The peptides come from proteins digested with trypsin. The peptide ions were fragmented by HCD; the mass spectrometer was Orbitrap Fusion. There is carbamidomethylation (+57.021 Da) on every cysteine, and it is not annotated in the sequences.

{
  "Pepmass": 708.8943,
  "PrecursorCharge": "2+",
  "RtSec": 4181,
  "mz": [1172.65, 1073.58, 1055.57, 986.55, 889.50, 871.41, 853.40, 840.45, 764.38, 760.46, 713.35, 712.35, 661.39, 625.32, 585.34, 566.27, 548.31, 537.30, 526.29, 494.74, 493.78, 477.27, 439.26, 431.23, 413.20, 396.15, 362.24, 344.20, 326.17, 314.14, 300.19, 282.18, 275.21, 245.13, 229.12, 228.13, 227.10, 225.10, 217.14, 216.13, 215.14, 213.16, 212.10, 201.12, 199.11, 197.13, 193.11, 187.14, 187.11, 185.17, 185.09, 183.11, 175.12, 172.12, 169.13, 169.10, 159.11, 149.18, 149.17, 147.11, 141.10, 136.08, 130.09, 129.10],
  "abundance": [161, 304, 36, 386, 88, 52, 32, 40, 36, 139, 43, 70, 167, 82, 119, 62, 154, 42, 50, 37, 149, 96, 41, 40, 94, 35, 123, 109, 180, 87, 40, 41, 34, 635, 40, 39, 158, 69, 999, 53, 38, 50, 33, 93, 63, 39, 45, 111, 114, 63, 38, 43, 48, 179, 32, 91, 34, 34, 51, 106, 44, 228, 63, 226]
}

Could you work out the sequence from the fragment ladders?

With m/z 708.8943 and charge 2+, the precursor has a neutral mass of 1415.774 Da.

The y series goes from the C-terminus, and its starting value is water plus a proton (19.018):
y1 147.11: +128.09 = K
y2 275.21: +128.10 = K
y3 362.24: +87.03 = S
y4 477.27: +115.03 = D
y5 548.31: +71.04 = A
y6 661.39: +113.08 = L/I
y7 760.46: +99.07 = V
y8 889.50: +129.04 = E
y9 986.55: +97.05 = P
y10 1073.58: +87.03 = S
y11 1172.65: +99.07 = V
Difference between MH+ and the last y ion: 244.13 = perhaps F + P, or L/I + M (order unknown)

b-ion ladder, read starting at the N-terminus, from a single proton (1.007):
b2 245.13: +244.12 = perhaps F + P, or L/I + M (order unknown)
b3 344.20: +99.07 = V
b4 431.23: +87.03 = S

Putting the steps together: <244.12>VSPEVLADSKK. This is not a full sequence. Leu and Ile weigh the same, so both are written L.

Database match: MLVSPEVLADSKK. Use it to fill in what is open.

The gap of 244.12 is ML, calculated 244.125.
Its calculated mass is 1415.769 Da, and the precursor gives 1415.774.

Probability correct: 0.99
Ion assignments: 129.10 is y1-H2O, 130.09 is y1-NH3, 147.11 is y1, 159.11 is int VS-CO, 169.10 is int VS-H2O, 185.09 is int SP, 185.17 is int LV-CO, 187.11 is int VS, 199.11 is int PE-CO, 201.12 is int EV-CO, 213.16 is int LV, 216.13 is int SK, 217.14 is a2, 227.10 is int PE, 229.12 is int EV, 245.13 is b2, 275.21 is y2, 282.18 is int LVS-H2O, 300.19 is int LVS, 314.14 is int SPE, 326.17 is int PEV, 344.20 is b3, 362.24 is y3, 413.20 is int VSPE, 431.23 is b4, 439.26 is int PEVL, 477.27 is y4, 493.78 is y9++, 537.30 is y10++, 548.31 is y5, 625.32 is int PEVLAD, 661.39 is y6, 760.46 is y7, 889.50 is y8, 986.55 is y9, 1055.57 is y10-H2O, 1073.58 is y10, 1172.65 is y11